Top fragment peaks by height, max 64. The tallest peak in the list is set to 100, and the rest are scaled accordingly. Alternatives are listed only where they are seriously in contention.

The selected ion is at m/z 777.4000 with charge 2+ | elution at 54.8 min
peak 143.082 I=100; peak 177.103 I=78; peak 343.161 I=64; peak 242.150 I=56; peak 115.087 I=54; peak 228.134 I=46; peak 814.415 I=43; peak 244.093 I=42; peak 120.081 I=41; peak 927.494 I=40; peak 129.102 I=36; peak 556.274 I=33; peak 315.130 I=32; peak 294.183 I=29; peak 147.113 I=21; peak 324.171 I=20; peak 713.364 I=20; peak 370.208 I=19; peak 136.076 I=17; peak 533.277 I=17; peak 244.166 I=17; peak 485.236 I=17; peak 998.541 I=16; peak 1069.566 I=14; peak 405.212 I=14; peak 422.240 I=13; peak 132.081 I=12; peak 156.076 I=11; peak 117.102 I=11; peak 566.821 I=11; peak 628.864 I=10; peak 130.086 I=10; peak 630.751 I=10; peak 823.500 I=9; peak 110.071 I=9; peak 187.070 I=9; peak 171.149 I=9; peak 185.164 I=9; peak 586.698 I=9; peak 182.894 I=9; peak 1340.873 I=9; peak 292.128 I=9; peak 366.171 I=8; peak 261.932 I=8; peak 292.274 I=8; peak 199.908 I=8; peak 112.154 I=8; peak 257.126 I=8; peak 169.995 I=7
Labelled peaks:
| m/z | ion |
|---|---|
| 147.113 | y1 |
| 294.183 | y2 |
| 422.240 | y3 |
| 713.364 | y5 |
| 814.415 | y6 |
| 927.494 | y7 |
| 998.541 | y8 |
| 1069.566 | y9 |
| 143.082 | b1 |
| 242.150 | b2 |
| 370.208 | b3 |
| 485.236 | b4 |
| 556.274 | b5 |
| 129.102 | y1-H2O |
| 130.086 | y1-NH3 |
| 405.212 | y3-NH3 |
| 533.277 | y4-NH3 |
| 115.087 | a1 |
| 187.070 | int. DA |
| 228.134 | int. VQ |
| 244.093 | int. QD |
| 257.126 | int. QQ |
| 292.128 | int. YQ |
| 315.130 | int. QDA |
| 343.161 | int. VQD |
| 120.081 | immonium F |
| 136.076 | immonium Y |
Ranked matches:
#1 [+43.0058]-VVQDAALTYQQFK (99%)
Modified residues: carbamylation on the N-terminus
Monoisotopic mass: 1552.7886 Da
Share of listed intensity explained: 74%
Bond coverage: 11 of 12
Taxon: Homo sapiens

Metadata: Sample origin: Homo sapiens. Sample details: material: lung tissue; clinical group: adjacent non-tumor lung; method: label-free LC-MS/MS, Q Exactive, basic reversed-phase fractionation; fraction: bRPLC fraction 06. The proteins were cleaved with trypsin. Acquired with HCD fragmentation.